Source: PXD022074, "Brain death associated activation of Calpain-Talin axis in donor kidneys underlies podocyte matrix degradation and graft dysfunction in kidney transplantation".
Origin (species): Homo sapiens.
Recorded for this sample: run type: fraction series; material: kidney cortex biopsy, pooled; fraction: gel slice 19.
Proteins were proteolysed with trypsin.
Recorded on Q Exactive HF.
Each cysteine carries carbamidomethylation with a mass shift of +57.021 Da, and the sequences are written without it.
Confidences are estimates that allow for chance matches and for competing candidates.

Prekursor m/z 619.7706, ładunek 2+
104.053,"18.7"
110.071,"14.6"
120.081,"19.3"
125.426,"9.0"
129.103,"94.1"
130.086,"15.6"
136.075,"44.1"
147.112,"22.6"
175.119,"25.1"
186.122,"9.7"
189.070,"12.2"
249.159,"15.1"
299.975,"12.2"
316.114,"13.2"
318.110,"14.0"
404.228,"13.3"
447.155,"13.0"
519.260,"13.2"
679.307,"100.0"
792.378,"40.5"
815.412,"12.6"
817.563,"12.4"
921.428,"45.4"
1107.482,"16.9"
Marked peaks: M immonium 104.053 | y1 175.119 | b2 189.070 | int. GEE 316.114 | b3 318.110 | b4 447.155 | y5 679.307 | y6 792.378 | y7 921.428 | y9 1107.482
What it could be:
#1 MGEEICACIR (prob. 99%)
Modifications: only the fixed ones
Calculated monoisotopic mass: 1237.5253 Da
Backbone bonds with an ion: 6 of 9
Protein match: Medium-chain acyl-CoA ligase ACSF2, mitochondrial (ACSF2, Q96CM8)
Location: 548-557
Taxon: Homo sapiens
Order not shown by the fragments: C6-I9